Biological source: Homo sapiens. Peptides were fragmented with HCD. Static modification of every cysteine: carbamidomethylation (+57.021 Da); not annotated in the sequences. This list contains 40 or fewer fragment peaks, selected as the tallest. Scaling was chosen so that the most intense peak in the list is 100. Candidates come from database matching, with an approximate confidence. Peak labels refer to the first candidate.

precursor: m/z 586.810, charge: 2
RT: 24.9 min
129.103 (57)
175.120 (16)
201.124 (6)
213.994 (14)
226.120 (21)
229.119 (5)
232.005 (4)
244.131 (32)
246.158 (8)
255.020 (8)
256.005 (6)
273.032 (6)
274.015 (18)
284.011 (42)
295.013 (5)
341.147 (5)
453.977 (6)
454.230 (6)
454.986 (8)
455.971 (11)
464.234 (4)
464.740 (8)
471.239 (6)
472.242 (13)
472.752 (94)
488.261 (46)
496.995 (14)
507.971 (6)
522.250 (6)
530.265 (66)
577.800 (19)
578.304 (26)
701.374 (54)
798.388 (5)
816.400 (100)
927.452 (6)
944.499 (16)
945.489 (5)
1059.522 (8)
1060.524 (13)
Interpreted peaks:
- 175.120: y1
- 246.158: y2
- 488.261: y4
- 701.374: y6
- 816.400: y7
- 944.499: y8
- 472.752: y8(2+)
- 1059.522: y9
- 530.265: y9(2+)
- 229.119: b2
- 472.242: b4
- 927.452: b8
- 464.234: b8(2+)
- 798.388: y7-H2O
- 454.230: b4-H2O
- 201.124: a2
- 577.800: precursor-H2O(2+)
- 244.131: int DK
- 578.304: precursor-H2O(2+) 13C
Match: IDKDNVNQAR
How sure: high, 99%
PTMs: none
Elemental formula: C47H81N17O18
Bond coverage: 7 of 9
Protein: Paraneoplastic antigen Ma1 (PNMA1, Q8ND90)
Position in protein: 281-290
Measured neutral mass: 1171.605 Da
Stretches of unproven order: N5-V6, N7-Q8